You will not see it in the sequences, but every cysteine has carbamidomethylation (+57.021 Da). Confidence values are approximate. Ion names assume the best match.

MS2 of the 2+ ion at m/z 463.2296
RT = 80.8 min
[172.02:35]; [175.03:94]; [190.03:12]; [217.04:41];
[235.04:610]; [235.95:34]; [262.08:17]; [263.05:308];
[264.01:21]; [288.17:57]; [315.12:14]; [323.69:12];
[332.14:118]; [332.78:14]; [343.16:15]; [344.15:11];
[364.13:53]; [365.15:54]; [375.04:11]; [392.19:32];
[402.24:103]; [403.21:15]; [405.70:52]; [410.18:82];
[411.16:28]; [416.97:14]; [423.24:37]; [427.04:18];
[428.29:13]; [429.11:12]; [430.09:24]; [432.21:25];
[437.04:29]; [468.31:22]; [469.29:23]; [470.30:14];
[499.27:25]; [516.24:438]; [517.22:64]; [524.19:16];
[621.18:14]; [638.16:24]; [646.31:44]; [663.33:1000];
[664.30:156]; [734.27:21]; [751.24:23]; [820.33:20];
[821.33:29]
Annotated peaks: 175.03 (y1+); 288.17 (y2+); 402.24 (y3+); 516.24 (y4+); 663.33 (y5+); 332.14 (y5++); 405.70 (y6++); 263.05 (b2+); 410.18 (b3+); 524.19 (b4+); 638.16 (b5+); 751.24 (b6+); 499.27 (y4-NH3+); 646.31 (y5-NH3+); 392.19 (b3-H2O+); 734.27 (b6-NH3+); 235.04 (a2+); 403.21 (y3+ M+1); 411.16 (b3+ M+1); 517.22 (y4+ M+1); 664.30 (y5+ M+1)
Leading candidate: DFFNNLR
Assignment confidence: very high
Next best: none found
Formula: C42H60N12O12 | Precursor mass error: -0.8 ppm | From protein: Fimbrin (fim1, O59945) | Location: 406-412 | Protein's organism: Schizosaccharomyces pombe | Order not shown by the fragments: none

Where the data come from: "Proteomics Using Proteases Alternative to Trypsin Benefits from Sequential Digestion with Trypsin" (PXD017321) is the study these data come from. Source organism: Schizosaccharomyces pombe OY26. The sample: strain: oy26; material: whole cell lysate; extract: in-gel digest with AspN. Digested with Asp-N. MS2 spectra: CID, acquired on LTQ Orbitrap Elite. Fragment masses are of low resolution, good to about 0.5 m/z.